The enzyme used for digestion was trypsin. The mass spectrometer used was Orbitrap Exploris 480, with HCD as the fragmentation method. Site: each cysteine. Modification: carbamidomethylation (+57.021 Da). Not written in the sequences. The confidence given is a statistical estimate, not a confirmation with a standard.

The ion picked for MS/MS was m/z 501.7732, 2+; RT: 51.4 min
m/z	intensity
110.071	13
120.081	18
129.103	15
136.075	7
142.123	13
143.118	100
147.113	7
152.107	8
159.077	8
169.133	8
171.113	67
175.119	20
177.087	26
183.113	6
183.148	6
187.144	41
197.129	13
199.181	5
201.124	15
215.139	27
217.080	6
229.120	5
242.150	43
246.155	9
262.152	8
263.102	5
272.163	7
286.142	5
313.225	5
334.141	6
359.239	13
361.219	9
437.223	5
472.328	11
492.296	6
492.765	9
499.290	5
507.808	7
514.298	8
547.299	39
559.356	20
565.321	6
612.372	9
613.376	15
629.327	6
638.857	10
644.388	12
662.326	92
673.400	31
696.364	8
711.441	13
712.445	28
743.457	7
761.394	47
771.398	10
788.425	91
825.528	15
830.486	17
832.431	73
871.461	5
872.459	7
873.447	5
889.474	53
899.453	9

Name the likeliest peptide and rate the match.
GLAVDWVSR
Match confidence: 99%

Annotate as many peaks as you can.
143.118	a2+
171.113	b2+
175.119	y1+
242.150	b3+
262.152	y2+
286.142	int. AVD
361.219	y3+
492.765	prec-H2O++
547.299	y4+
662.326	y5+
761.394	y6+
832.431	y7+

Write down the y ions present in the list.
y1, y2, y3, y4, y5, y6 and y7.